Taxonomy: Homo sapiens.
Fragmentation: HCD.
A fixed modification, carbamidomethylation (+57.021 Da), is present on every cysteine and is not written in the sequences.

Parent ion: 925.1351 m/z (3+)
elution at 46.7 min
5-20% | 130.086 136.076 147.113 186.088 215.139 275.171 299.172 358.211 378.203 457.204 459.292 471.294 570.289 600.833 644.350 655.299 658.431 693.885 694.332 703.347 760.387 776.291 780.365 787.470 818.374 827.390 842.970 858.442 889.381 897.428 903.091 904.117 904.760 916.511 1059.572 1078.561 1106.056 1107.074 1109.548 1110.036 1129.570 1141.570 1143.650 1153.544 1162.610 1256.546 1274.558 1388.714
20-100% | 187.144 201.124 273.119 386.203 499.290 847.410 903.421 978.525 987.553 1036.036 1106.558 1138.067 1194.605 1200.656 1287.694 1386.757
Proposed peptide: ISGQIGM[Oxidation]DPSSGQLVSGGVAEEAKQALK - 99%
PTMs: oxidation on M7
Elemental formula: C116H197N33O43S
Bond coverage: 18 of 27
Protein: 2-iminobutanoate/2-iminopropanoate deaminase (RIDA, P52758)
Residues: 33-60
Organism: Homo sapiens
Residues the ladder does not order: I1-S2, G3-Q4, P9-S11, G12-Q13, G18-V19, A23-K24, Q25-L27
Matched peaks:
ion	m/z
y20^2+	978.525
y23^2+	1138.067
y13	1287.694
b4	386.203
SGQ internal	273.119
y24^2+	1194.605
b5	499.290
y9	987.553
y21^2+	1036.036
y12	1200.656
b2	201.124
y14	1386.757
y12^2+	600.833
b8	818.374
GQ internal	186.088
y8	916.511
GQI internal	299.172
y13^2+	644.350
PSSGQL internal	570.289
y11	1143.650
y22^2+	1109.548
y17^2+	842.970
a4	358.211
a5	471.294
y7	787.470
PSSGQ internal	457.204
y4	459.292
y14^2+	693.885
b7	703.347
y6	658.431
y1	147.113
y24-CH4SO^2+	1162.610
y23-NH3^2+	1129.570
b13-H2O	1256.546
b9-H2O	897.428
b13	1274.558
y1-NH3	130.086